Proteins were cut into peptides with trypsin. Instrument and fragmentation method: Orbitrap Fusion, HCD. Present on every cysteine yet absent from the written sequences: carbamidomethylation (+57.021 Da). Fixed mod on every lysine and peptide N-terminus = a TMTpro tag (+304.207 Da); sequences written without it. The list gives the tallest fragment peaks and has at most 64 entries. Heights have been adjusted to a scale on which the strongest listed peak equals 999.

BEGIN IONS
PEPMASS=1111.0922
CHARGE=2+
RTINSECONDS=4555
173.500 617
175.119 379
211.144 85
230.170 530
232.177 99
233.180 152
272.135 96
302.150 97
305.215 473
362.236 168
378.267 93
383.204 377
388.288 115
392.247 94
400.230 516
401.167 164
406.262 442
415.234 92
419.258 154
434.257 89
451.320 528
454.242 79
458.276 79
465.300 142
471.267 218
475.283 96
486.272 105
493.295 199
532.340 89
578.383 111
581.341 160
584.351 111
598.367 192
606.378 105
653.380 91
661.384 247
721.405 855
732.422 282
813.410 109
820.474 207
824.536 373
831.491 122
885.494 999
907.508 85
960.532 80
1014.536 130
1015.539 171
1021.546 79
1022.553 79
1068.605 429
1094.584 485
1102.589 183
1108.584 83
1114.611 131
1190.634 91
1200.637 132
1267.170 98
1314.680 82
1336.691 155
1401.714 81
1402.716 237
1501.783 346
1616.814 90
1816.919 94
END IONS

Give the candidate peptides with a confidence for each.
TSLDVSNSVEPGFLAPGAR (high)

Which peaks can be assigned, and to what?
175.119 y1, 400.230 y4, 471.267 y5, 584.351 y6, 885.494 y9, 1014.536 y10, 1200.637 y12, 1314.680 y13, 1401.714 y14, 406.262 b1, 493.295 b2, 606.378 b3, 721.405 b4, 820.474 b5, 907.508 b6, 1021.546 b7, 1108.584 b8, 1336.691 b10, 383.204 y4-NH3, 454.242 y5-NH3, 475.283 b2-H2O, 1190.634 b9-NH3, 378.267 a1, 465.300 a2, 578.383 a3, 1102.589 precursor-NH3 2+, 302.150 int. PGF, 415.234 int. PGFL, 486.272 int. PGFLA, 305.215 intact tag, 1022.553 b7 iso1

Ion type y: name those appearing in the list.
y1, y4, y5, y6, y9, y10, y12, y13 and y14.

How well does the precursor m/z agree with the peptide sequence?
Since the calculated m/z is 1111.0928, the error works out to -0.6 ppm.

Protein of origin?
Neuron navigator 1 (Nav1, D4A5I4), residues 927 to 945; it is shared, with other genes numbering 1.

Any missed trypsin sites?
Missed sites: 0.